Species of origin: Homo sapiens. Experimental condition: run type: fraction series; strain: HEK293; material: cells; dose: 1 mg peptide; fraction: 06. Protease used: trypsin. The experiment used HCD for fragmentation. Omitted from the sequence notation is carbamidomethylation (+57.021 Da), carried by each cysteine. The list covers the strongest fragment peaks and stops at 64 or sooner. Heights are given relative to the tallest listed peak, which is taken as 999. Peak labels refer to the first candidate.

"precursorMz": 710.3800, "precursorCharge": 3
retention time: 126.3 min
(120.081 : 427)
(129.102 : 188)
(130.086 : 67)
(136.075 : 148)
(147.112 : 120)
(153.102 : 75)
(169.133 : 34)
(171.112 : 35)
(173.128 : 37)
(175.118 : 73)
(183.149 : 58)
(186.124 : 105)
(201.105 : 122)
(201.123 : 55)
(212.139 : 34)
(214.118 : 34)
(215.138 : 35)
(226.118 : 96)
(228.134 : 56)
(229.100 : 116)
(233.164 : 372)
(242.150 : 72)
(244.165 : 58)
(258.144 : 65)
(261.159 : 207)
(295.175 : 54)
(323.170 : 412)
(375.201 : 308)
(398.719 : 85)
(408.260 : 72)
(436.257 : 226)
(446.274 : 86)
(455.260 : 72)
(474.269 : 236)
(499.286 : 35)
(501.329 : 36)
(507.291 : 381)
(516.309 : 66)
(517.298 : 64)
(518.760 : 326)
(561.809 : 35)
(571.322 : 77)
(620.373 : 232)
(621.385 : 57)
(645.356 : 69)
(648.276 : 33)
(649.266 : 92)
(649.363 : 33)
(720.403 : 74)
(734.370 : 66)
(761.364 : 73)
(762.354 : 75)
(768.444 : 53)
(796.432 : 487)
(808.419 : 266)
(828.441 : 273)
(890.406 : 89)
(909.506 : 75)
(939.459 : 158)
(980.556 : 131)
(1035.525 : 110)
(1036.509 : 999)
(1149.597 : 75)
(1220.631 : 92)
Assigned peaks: 147.112 (y1 +K), 517.298 (y4 +QLQ(+0.98)), 645.356 (y5 +Q), 808.419 (y6 +Y), 939.459 (y7 +M), 1036.509 (y8 +P), 518.760 (y8(2+)), 1149.597 (y9 +L), 1220.631 (y10 +A), 828.441 (y14(2+)), 261.159 (b2 +FI), 375.201 (b3 +N), 474.269 (b4 +V), 571.322 (b5 +P), 796.432 (b7 +PQ), 980.556 (b9 +IA), 129.102 (y1-18), 130.086 (y1-17), 258.144 (y2-18), 499.286 (y4-18), 233.164 (a2), 446.274 (a4), 768.444 (a7), 186.124 (int. NV-28), 201.105 (int. PM-28), 214.118 (int. NV), 226.118 (int. PQ), 228.134 (int. IN), 229.100 (int. PM), 242.150 (int. QI), 323.170 (int. PPQ), 436.257 (int. PPQI), 507.291 (int. PPQIA), 620.373 (int. PPQIAL), 648.276 (int. PMYQQ), 761.364 (int. PMYQQL), 120.081 (imm F), 136.075 (imm Y)
Putative peptide: FINVPPQIALPMYQQLQ(+0.98)K [35%] / FINVPPQIALPMYQ(+0.98)QLQK [25%] / FINVPPQIALPMYQQ(+0.98)LQK [25%]
The fragments leave the site open.
Protein match: BRCA2 and CDKN1A-interacting protein (BCCIP, Q9P287); Residues: 184-201